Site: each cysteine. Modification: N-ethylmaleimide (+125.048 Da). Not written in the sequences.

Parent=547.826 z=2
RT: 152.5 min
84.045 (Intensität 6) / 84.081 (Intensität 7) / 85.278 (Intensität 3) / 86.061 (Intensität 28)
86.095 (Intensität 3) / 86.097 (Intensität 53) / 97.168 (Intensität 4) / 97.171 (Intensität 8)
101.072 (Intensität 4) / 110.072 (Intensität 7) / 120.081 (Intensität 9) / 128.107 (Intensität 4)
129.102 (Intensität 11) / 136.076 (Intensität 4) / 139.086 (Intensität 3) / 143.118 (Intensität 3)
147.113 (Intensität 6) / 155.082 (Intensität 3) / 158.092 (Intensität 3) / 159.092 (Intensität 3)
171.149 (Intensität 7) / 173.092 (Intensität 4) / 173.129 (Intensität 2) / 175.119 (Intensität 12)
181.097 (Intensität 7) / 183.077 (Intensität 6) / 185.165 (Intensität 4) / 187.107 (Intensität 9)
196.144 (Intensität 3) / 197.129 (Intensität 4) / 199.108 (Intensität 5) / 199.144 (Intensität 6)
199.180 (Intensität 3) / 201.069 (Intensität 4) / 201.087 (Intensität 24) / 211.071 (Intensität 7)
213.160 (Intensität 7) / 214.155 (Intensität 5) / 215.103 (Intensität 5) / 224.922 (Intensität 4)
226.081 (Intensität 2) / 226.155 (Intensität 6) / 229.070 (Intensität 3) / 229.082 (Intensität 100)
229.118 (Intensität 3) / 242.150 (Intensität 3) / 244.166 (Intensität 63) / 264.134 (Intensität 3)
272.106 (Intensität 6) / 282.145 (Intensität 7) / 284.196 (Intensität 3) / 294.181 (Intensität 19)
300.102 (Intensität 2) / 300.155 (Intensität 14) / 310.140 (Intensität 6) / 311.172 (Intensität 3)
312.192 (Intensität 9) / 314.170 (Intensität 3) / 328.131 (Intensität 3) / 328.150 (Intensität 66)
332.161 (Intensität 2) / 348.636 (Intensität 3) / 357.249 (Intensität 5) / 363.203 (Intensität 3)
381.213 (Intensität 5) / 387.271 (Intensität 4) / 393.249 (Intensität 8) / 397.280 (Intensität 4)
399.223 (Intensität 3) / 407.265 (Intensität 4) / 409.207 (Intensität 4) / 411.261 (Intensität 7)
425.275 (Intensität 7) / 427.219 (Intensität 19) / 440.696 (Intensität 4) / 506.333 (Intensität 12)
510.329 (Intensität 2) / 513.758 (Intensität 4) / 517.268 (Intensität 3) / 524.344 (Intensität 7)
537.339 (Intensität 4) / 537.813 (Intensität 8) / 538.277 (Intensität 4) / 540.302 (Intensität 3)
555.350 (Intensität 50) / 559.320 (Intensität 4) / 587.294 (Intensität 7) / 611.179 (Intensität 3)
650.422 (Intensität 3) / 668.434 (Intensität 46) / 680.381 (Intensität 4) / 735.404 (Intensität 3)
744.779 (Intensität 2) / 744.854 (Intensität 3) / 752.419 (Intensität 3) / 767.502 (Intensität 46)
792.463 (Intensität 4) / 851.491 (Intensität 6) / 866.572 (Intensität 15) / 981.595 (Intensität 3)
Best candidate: [Acetyl]-ADVVLPTIPK, probability 65%
Neutral mass: 1093.637 Da
Identified fragments:
84.081  imm K-NH3
86.061  a1
86.097  imm L/I
129.102  y1-H2O
147.113  y1
171.149  int VV-CO
181.097  int PT-H2O
185.165  int VL-CO
187.107  int DV-CO
199.108  int PT
199.144  int VV
201.087  a2
211.071  b2-H2O
213.160  int VL
215.103  int DV
226.155  y2-H2O
229.082  b2
244.166  y2
294.181  int LPT-H2O
300.155  a3
310.140  b3-H2O
312.192  int LPT
314.170  int DVV
328.150  b3
357.249  y3
399.223  a4
409.207  b4-H2O
411.261  int VLPT
425.275  y8-NH3++
427.219  b4
537.339  y5-H2O
540.302  b5
555.350  y5
650.422  y6-H2O
668.434  y6
767.502  y7
851.491  b8
866.572  y8
981.595  y9

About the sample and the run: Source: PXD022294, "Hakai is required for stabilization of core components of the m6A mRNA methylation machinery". Organism of origin: Drosophila melanogaster. Conditions of this sample: strain: S2R+; material: cells; genotype: control knockdown (lacZ dsRNA). The proteins underwent trypsin digestion. The instrument in this experiment was Q Exactive Plus; ions were fragmented by HCD.